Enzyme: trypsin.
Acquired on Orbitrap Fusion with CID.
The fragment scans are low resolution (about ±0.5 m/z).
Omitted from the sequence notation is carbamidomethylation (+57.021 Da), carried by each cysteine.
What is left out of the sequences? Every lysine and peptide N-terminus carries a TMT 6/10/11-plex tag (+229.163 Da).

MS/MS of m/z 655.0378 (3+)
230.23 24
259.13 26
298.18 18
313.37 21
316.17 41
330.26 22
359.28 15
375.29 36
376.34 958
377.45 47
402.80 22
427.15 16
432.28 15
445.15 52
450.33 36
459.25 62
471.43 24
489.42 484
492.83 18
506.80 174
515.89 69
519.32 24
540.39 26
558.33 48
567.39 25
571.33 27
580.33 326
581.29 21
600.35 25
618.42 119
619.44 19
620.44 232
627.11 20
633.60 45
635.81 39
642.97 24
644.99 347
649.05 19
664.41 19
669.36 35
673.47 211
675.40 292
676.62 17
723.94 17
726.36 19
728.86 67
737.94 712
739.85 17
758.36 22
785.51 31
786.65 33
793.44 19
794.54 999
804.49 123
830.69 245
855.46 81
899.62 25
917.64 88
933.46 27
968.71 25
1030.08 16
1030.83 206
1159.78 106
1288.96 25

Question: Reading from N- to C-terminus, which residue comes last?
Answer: K (lysine).

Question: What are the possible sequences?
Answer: TTSTPISLEEGELK
Certainty: confident

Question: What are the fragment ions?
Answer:
376.34  y1+
377.45  y1+ 13C
402.80  y5++
450.33  b7-H2O++
459.25  b7++
471.43  y2-H2O+
489.42  y2+
506.80  b8-H2O++
515.89  b8++
519.32  b3+
567.39  y8++
580.33  b9++
618.42  y3+
619.44  y3+ 13C
620.44  b4+
644.99  b10++
673.47  b11++
675.40  y4+
737.94  b12++
785.51  b13-H2O++
794.54  b13++
804.49  y5+
830.69  b6+
899.62  b7-H2O+
917.64  b7+
933.46  y6+
1030.83  b8+
1159.78  b9+

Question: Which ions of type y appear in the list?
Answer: y1, y2, y3, y4, y5, y6 and y8.